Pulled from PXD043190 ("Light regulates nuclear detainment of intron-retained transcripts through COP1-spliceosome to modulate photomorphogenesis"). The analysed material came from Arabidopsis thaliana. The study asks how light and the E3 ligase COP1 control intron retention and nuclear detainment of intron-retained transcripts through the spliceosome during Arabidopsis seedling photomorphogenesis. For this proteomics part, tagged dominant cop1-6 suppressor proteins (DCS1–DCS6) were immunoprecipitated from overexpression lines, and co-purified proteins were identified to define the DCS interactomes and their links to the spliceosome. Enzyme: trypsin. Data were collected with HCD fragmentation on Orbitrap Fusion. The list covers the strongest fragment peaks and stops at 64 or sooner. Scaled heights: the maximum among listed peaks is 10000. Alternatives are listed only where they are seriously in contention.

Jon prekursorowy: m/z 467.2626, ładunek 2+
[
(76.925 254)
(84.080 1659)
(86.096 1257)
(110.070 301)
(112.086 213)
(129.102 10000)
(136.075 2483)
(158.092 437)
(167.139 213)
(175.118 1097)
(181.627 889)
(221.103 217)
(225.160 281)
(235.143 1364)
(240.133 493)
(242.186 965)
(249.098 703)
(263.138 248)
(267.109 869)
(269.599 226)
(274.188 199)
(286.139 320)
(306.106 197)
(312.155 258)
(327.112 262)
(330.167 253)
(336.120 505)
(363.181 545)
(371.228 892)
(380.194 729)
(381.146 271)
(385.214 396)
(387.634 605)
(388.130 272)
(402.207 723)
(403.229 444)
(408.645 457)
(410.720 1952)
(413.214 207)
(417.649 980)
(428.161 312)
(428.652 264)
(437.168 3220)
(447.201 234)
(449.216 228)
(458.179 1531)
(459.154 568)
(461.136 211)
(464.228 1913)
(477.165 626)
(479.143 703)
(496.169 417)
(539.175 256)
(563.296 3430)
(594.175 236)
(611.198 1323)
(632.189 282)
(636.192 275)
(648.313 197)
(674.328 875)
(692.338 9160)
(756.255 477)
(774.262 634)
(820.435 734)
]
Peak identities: 175.12 is y1; 363.18 is y3; 464.23 is y4; 563.30 is y5; 692.34 is y6; 820.44 is y7; 410.72 is y7++; 242.19 is b2; 371.23 is b3; 158.09 is y1-NH3; 447.20 is y4-NH3; 674.33 is y6-H2O; 402.21 is y7-NH3++; 225.16 is b2-NH3; 312.16 is int. EVT-H2O; 330.17 is int. EVT; 84.08 is imm. K-NH3; 86.10 is imm. L/I; 112.09 is imm. R-NH3
Rank 1: LKEVTMGR [confident]
Modifications: none | Elemental formula: C39H72N12O12S | Backbone bonds with an ion: 6 of 7 | Neutral mass: 932.511 Da | Residues the ladder does not order: M6-G7